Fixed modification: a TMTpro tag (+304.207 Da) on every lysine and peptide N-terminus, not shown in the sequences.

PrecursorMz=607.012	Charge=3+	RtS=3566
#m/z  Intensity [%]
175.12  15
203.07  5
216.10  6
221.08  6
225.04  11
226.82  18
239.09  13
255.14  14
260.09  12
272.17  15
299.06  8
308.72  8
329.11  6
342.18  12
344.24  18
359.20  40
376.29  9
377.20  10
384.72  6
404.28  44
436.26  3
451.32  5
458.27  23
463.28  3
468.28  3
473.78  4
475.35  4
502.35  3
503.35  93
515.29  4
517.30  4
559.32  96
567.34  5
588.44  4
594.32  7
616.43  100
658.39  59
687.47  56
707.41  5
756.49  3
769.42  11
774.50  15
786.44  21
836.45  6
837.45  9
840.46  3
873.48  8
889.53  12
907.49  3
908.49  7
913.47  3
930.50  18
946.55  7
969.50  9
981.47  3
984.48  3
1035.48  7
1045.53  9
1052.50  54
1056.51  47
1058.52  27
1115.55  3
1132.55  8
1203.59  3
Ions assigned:
175.12: y1
384.72: y7-H2O²⁺
473.78: b6²⁺
515.29: y9²⁺
559.32: y5
594.32: y11²⁺
658.39: y6
769.42: y7-NH3
786.44: y7
873.48: y8
946.55: b6
Proposed peptides:
1) RGNTGRSQVAEALR (0.99)
Calculated monoisotopic mass: 1818.0145 Da; Share of listed intensity explained: 23%; Backbone bonds with an ion: 7 of 13; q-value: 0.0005; Taxon: Bdellovibrio bacteriovorus; Neutral mass: 1818.014 Da; Residues whose order the peaks leave open: R1-N3, T4-G5, A10-L13

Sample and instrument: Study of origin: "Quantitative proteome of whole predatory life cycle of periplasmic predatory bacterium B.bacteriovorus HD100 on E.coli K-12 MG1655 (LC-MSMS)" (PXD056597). The biological material was derived from Bdellovibrio bacteriovorus HD100. Conditions of this sample: strain: HD100 and K-12 MG1655; material: cell pellet; genotype: wild type; medium: Ca/HEPES buffer. Protease: trypsin. Run on Orbitrap Fusion Lumos.